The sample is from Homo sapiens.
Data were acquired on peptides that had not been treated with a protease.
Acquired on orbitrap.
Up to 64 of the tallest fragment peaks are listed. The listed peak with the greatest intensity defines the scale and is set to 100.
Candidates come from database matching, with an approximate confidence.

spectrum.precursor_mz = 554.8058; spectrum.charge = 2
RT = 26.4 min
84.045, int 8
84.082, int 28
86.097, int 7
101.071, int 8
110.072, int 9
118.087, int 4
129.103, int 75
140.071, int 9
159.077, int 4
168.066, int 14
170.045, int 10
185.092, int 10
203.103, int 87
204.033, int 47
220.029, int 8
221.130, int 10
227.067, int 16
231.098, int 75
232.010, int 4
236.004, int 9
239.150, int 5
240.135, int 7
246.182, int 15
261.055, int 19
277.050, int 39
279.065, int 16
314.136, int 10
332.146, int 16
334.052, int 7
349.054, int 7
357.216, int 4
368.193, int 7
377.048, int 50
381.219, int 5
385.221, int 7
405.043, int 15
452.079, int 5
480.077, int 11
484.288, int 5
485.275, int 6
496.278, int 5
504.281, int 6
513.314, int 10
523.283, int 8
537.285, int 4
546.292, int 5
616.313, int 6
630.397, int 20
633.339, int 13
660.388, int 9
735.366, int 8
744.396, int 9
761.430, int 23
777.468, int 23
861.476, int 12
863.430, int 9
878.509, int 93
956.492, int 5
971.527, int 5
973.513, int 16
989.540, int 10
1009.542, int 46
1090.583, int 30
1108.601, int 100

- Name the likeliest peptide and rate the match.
  TETFKQQKV [secure, 99%]

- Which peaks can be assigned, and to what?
  E-18 immonium 84.045 | K-17 immonium 84.082 | Q immonium 101.071 | y1 118.087 | a2 203.103 | b2 231.098 | y2 246.182 | b3-18 314.136 | b3 332.146 | y3-17 357.216 | b6^2 368.193 | internal-KQQ 385.221 | y4-18 484.288 | y4-17 485.275 | y8^2 504.281 | internal-KQQK 513.314 | precursor-17^2 546.292 | y5 630.397 | b6 735.366 | y6 777.468 | y7-17 861.476 | b7 863.430 | y7 878.509 | b8-18 973.513 | y8-18 989.540 | precursor 1108.601

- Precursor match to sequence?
  The error is +4.2 ppm relative to the theoretical m/z of 554.8035.

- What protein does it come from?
  Long-chain fatty acid transport protein 3 (SLC27A3, Q5K4L6), residues 631 to 639.

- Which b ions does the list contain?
  b2, b3, b6 and b7.